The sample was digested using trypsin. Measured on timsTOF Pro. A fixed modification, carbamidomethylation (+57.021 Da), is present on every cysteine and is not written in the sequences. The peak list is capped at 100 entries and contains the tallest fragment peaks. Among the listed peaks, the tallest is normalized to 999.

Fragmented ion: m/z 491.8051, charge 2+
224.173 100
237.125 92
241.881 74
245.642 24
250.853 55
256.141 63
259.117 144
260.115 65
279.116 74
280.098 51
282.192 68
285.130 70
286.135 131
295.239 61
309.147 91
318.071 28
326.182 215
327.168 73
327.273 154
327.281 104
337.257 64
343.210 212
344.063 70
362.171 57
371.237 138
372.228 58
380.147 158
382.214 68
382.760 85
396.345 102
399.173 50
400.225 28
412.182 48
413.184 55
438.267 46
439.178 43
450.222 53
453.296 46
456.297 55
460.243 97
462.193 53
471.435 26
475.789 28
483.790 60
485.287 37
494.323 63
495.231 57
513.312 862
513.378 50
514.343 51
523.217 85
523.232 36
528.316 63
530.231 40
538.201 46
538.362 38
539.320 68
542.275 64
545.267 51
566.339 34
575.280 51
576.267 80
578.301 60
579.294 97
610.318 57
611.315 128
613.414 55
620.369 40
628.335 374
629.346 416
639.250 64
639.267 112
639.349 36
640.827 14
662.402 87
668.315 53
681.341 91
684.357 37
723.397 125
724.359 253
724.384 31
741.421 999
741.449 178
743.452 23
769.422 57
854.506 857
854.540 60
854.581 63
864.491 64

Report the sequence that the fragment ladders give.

The precursor appears at m/z 491.8051 with charge 2+; its neutral mass is 981.596 Da.

y-ion ladder, read starting at the C-terminus, from H2O plus a proton (19.018):
y? 343.210: +324.192 = residues not identified by this step
y? 456.297: +113.087 = L/I
y? 513.312: +57.015 = G
y? 628.335: +115.023 = D
y? 741.421: +113.086 = L/I
y? 854.506: +113.085 = L/I
Remaining mass between the last y ion and MH+: 128.10 = K

Partial sequence: KLLDGL(324.192 Da). Mass does not tell L from I, so L stands for either.

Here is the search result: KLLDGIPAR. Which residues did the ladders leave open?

324.192 = PAR (calculated 324.191)
Total: 981.597 Da calculated, 981.596 Da from the precursor.

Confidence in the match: confident, 99%
Identified fragments: {"y3": 343.210, "y4": 456.297, "y5": 513.312, "y6": 628.335, "y7": 741.421, "y8": 854.506, "y3-NH3": 326.182, "y6-NH3": 611.315, "y7-NH3": 724.384, "b2-H2O": 224.173, "b3-H2O": 337.257, "a3": 327.273}